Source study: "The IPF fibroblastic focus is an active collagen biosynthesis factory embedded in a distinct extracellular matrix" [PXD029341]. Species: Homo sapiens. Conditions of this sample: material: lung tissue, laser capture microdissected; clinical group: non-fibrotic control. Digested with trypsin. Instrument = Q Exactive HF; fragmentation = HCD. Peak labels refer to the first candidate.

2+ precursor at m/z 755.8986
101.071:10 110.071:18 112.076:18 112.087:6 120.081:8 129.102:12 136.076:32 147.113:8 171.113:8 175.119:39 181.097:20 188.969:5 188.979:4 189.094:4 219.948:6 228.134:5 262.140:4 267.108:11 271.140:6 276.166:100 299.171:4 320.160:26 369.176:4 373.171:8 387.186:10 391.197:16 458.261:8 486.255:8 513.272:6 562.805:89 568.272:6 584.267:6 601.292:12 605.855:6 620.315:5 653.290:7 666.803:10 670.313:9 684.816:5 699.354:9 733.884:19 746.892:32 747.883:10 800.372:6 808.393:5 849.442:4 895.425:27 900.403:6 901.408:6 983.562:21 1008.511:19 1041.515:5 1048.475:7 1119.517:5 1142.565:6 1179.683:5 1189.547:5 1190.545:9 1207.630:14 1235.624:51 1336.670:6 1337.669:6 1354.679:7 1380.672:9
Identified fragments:
m/z 175.119: y1 +R
m/z 276.166: y2 +T
m/z 568.272: y4 +YE
m/z 513.272: y8++
m/z 562.805: y9++ +V
m/z 620.315: y10++ +D
m/z 699.354: y12++ +GT
m/z 171.113: b2 +IG
m/z 387.186: b4 +TD
m/z 486.255: b5 +V
m/z 1235.624: b11
m/z 1336.670: b12 +T
m/z 808.393: y6-NH3
m/z 895.425: y7-NH3
m/z 1008.511: y8-NH3
m/z 1380.672: y12-NH3
m/z 369.176: b4-H2O
m/z 458.261: a5
m/z 1207.630: a11
m/z 746.892: prec-H2O++
m/z 373.171: internal GTDV
m/z 112.087: immonium R-NH3
m/z 136.076: immonium Y
m/z 1337.669: b12 M+1
Candidate sequences: {"IGTDVLSTRYETR": "99%"}
Mods: none | Chemical formula: C64H107N19O23 | Explained intensity: 58% | Bond coverage: 8 of 12